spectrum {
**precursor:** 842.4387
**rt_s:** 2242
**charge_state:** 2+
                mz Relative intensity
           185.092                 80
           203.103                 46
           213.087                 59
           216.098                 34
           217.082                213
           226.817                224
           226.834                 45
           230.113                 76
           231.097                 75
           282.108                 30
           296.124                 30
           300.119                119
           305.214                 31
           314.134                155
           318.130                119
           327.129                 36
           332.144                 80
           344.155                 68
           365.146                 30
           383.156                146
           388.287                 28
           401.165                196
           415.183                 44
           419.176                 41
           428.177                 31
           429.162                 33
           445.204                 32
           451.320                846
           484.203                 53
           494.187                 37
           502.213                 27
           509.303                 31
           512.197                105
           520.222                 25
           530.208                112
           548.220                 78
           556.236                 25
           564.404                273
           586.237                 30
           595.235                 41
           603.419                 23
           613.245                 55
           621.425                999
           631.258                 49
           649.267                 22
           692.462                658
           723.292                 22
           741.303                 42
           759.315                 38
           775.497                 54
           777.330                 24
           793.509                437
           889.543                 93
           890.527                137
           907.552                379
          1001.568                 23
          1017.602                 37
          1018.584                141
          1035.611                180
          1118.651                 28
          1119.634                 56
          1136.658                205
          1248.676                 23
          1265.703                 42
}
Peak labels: {"451.320": "y(1) +K(+304.21)", "564.404": "y(2) +L", "621.425": "y(3) +G", "692.462": "y(4) +A", "793.509": "y(5) +T", "907.552": "y(6) +N", "1035.611": "y(7) +Q", "1136.658": "y(8) +T", "1265.703": "y(9) +E", "217.082": "b(2) +SE", "318.130": "b(3) +T", "419.176": "b(4) +T", "548.220": "b(5) +E", "649.267": "b(6) +T", "777.330": "b(7) +Q", "603.419": "y(3)-H2O", "775.497": "y(5)-H2O", "889.543": "y(6)-H2O", "890.527": "y(6)-NH3", "1017.602": "y(7)-H2O", "1018.584": "y(7)-NH3", "509.303": "y(7)-H2O++", "1118.651": "y(8)-H2O", "1119.634": "y(8)-NH3", "1248.676": "y(9)-NH3", "300.119": "b(3)-H2O", "401.165": "b(4)-H2O", "530.208": "b(5)-H2O", "631.258": "b(6)-H2O", "759.315": "b(7)-H2O", "520.222": "a(5)", "185.092": "int(TT-H2O)", "203.103": "int(TT)", "213.087": "int(ET-H2O)", "216.098": "int(NT)", "230.113": "int(TQ)", "231.097": "int(ET)", "314.134": "int(ETT-H2O)", "332.144": "int(ETT)", "344.155": "int(TQN)", "445.204": "int(TQNT)", "305.214": "tag ion"}
Proposed peptide: SETTETQNTAGLK(+304.21) (0.99)
Modified residues: a TMTpro tag on K13 | Calculated mass: 1682.8647 Da | Precursor mass error: -1.1 ppm | Backbone bonds with an ion: 11 of 12 | Taxon: Bdellovibrio bacteriovorus

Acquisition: The proteins underwent trypsin digestion. Data were collected on Orbitrap Fusion Lumos.